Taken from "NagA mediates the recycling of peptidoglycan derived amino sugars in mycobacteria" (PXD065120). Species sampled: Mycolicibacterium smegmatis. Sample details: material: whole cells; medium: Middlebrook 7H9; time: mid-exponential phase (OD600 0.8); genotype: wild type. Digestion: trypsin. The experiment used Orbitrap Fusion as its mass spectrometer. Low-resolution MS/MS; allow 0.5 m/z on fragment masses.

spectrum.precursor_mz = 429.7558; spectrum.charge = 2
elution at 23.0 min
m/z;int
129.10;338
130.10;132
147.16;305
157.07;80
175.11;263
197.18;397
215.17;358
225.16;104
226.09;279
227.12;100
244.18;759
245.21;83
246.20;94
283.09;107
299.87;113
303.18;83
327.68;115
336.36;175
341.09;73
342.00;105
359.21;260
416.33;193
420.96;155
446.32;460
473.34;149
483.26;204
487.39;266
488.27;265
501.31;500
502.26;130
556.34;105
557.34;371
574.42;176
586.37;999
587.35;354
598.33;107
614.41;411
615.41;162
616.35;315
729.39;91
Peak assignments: 129.10 y1-H2O | 147.16 y1 | 215.17 a2 | 225.16 b2-H2O | 244.18 y4²⁺ | 303.18 y2 | 416.33 y3 | 420.96 prec-H2O²⁺ | 487.39 y4 | 556.34 b5 | 598.33 y5-H2O | 616.35 y5 | 729.39 y6
Candidates, best first:
- ELEALRK (confidence 99%)
Modifications: none
Theoretical neutral mass: 857.4971 Da
Mass error: -0.0 ppm
Intensity explained: 33%
Bond coverage: 6 of 6
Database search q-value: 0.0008
Protein match: Ketol-acid reductoisomerase (NADP(+)) (ilvC, A0QUX8)
Measured neutral mass: 857.497 Da